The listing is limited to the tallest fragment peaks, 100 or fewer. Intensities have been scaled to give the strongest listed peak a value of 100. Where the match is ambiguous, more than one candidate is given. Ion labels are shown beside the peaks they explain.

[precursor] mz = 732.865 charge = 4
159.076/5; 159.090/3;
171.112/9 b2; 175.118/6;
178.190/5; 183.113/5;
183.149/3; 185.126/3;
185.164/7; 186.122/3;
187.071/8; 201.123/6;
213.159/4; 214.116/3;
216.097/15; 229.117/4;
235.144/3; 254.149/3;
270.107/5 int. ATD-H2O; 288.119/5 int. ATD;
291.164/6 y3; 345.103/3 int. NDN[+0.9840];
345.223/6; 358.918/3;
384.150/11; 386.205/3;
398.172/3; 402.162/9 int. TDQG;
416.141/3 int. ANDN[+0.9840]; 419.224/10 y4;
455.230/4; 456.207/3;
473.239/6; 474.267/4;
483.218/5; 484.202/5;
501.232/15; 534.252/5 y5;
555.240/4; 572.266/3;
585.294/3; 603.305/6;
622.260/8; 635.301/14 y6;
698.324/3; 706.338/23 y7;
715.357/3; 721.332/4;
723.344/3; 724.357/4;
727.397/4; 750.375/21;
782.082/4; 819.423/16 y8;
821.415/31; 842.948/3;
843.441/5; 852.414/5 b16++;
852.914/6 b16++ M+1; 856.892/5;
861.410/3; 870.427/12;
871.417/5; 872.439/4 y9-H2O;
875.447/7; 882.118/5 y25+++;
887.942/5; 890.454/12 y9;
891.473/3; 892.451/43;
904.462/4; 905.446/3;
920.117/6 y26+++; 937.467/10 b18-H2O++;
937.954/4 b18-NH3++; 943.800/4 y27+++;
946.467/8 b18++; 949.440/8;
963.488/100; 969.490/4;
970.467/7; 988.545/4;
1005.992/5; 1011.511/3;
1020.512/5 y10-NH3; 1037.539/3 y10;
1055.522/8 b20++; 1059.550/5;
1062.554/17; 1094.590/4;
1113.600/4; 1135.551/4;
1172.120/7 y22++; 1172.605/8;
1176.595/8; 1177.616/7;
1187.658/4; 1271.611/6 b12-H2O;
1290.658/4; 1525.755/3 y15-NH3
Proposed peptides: {"VANDN[+0.9840]APEHALRPGFLSTFALATDQGSK": "50%", "VAN[+0.9840]DNAPEHALRPGFLSTFALATDQGSK": "35%", "something unlisted": "15%"}
Species: Homo sapiens

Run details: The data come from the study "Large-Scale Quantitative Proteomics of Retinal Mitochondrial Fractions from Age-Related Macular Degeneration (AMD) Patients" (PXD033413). organism=Homo sapiens. Sample details: material: retinal pigment epithelium, organelle-enriched fraction; clinical group: early AMD (Minnesota Grading System stage 2). Proteins were digested with trypsin. Source instrument: Orbitrap Fusion Lumos.